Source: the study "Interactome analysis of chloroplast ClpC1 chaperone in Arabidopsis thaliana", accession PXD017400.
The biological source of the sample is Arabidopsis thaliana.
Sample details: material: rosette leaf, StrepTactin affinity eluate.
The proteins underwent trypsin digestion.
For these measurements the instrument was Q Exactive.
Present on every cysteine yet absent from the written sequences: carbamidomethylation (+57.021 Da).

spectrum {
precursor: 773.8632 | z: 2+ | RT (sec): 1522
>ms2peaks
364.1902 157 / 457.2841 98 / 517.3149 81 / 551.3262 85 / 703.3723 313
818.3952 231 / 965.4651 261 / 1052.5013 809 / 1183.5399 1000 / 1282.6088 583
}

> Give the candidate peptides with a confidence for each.
TYVMSFDGETLQR (99%)

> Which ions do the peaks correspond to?
364.1902 [b3], 517.3149 [y4], 703.3723 [y6], 818.3952 [y7], 965.4651 [y8], 1052.5013 [y9], 1183.5399 [y10], 1282.6088 [y11]

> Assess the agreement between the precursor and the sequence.
We calculate m/z 773.8639, so the error is -1.0 ppm.

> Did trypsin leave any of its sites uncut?
Missed cleavages: none.

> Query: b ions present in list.
b3.

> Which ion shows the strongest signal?
The peak at m/z 1183.5399 is the ion y10, which here means the last 10 residues (MSFDGETLQR), charge 1+.